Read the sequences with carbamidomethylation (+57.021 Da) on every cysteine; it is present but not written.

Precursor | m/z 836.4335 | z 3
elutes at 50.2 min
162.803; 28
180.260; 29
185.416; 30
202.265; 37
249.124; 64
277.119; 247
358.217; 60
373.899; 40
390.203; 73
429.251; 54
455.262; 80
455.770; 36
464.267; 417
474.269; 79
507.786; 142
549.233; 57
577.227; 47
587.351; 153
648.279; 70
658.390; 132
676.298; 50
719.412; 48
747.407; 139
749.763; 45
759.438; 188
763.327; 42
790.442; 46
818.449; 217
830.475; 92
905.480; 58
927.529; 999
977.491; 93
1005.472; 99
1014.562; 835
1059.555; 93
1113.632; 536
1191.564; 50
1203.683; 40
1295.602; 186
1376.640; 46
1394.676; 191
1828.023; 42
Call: FELPFLASAM[Oxidation]DGVVSPATAIEIGR
Match confidence: firm, 99%
Modified residues: oxidation on M10; Error: +0.4 ppm; Bond coverage: 14 of 23; From protein: Putative oxidoreductase (FEAC_05060, A0A0D8FWX2); Species: Ferrimicrobium acidiphilum
Assigned peaks:
474.27	y4
587.35	y5
658.39	y6
759.44	y7
830.48	y8
927.53	y9
464.27	y9(2+)
1014.56	y10
507.79	y10(2+)
1113.63	y11
1059.56	y21(2+)
277.12	b2
390.20	b3
747.41	b6
818.45	b7
905.48	b8
1295.60	b12
1394.68	b13
455.26	y9-18(2+)
249.12	a2
719.41	a6
358.22	internal LPF
429.25	internal PFLA

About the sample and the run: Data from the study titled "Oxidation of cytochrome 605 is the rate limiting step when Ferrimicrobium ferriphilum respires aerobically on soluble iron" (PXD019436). Sample organism: Ferrimicrobium acidiphilum DSM 19497. The sample: strain: DSM 19497; material: cells. The peptides come from proteins digested with trypsin. Instrument = Orbitrap Fusion; fragmentation = HCD.